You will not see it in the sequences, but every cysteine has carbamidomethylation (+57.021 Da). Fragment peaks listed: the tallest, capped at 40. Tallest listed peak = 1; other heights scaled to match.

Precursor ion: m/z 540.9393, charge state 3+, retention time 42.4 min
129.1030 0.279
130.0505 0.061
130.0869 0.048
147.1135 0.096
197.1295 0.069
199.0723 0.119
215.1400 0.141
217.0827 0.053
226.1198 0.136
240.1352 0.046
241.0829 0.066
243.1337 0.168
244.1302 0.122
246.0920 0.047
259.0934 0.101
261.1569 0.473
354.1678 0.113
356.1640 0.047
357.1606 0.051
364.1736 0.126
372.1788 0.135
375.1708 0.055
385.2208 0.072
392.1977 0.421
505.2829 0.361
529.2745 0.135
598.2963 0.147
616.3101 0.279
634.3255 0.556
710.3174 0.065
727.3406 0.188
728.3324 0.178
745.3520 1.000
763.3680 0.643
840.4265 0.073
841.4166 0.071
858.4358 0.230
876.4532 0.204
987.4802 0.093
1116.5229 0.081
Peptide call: KQQSGSELEELMNK
ID confidence: very strong
PTMs: none
Calculated monoisotopic mass: 1619.7825 Da
Precursor mass error: +8.4 ppm
Matched intensity: 92%
Backbone bonds with an ion: 10 of 13
From protein: Epidermal growth factor receptor kinase substrate 8-like protein 2 (EPS8L2, Q9H6S3)
Protein positions: 690-703
Organism: Homo sapiens
Marked peaks:
129.1030 0.279 y1-H2O
130.0505 0.061 unassigned
130.0869 0.048 y1-NH3
147.1135 0.096 y1
197.1295 0.069 unassigned
199.0723 0.119 internal SE-H2O
215.1400 0.141 internal EL-CO
217.0827 0.053 internal SE
226.1198 0.136 unassigned
240.1352 0.046 b2-NH3
241.0829 0.066 internal EE-H2O
243.1337 0.168 internal EL
244.1302 0.122 y2-NH3
246.0920 0.047 internal MN
259.0934 0.101 internal EE
261.1569 0.473 y2
354.1678 0.113 internal ELE-H2O
356.1640 0.047 unassigned
357.1606 0.051 unassigned
364.1736 0.126 b7-H2O^2
372.1788 0.135 internal ELE
375.1708 0.055 y3-NH3
385.2208 0.072 b3
392.1977 0.421 y3
505.2829 0.361 y4
529.2745 0.135 b5
598.2963 0.147 b6-H2O
616.3101 0.279 b6
634.3255 0.556 y5
710.3174 0.065 unassigned
727.3406 0.188 b7-H2O
728.3324 0.178 unassigned
745.3520 1.000 b7
763.3680 0.643 y6
840.4265 0.073 b8-H2O
841.4166 0.071 b8-NH3
858.4358 0.230 b8
876.4532 0.204 y7
987.4802 0.093 b9
1116.5229 0.081 b10

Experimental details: Species sampled: Homo sapiens. How were the ions fragmented? By HCD.